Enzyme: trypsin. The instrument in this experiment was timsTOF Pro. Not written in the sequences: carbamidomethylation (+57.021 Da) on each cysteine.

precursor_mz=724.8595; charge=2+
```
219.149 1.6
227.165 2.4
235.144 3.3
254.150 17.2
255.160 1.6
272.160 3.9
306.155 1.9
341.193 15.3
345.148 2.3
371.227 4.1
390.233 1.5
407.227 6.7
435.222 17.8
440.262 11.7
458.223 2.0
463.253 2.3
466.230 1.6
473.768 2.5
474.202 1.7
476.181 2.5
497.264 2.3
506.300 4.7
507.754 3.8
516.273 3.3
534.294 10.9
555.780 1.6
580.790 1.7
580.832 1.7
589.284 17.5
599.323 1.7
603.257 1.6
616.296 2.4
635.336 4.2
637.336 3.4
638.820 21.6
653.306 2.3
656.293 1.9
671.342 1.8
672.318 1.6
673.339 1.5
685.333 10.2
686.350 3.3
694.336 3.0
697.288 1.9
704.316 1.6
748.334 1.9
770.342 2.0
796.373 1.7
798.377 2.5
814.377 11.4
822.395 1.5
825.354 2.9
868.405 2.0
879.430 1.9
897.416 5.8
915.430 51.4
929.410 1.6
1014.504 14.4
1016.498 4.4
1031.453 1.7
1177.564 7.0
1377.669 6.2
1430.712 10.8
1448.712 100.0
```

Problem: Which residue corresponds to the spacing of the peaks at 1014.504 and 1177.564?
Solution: The difference is 163.060, which corresponds to tyrosine (Y), residue mass 163.063.

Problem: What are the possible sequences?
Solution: ATVYVTENMVGHK
How sure: very strong
Not ruled out: none close

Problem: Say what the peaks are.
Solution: 341.193 -> y3 | 440.262 -> y4 | 685.333 -> y6 | 814.377 -> y7 | 915.430 -> y8 | 458.223 -> y8++ | 1014.504 -> y9 | 507.754 -> y9++ | 1177.564 -> y10 | 589.284 -> y10++ | 638.820 -> y11++ | 1377.669 -> y12 | 272.160 -> b3 | 435.222 -> b4 | 534.294 -> b5 | 635.336 -> b6 | 796.373 -> y7-H2O | 897.416 -> y8-H2O | 254.150 -> b3-H2O | 516.273 -> b5-H2O | 407.227 -> a4 | 1448.712 -> parent | 463.253 -> int. TVYV | 474.202 -> int. ENMV | 476.181 -> int. TENM

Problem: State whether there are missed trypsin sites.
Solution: There are none.

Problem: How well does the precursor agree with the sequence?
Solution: theoretical_mz=724.8638; error=-5.9 ppm.

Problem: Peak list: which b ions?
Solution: b3, b4, b5 and b6.

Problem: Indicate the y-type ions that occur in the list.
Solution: y3, y4, y6, y7, y8, y9, y10, y11 and y12.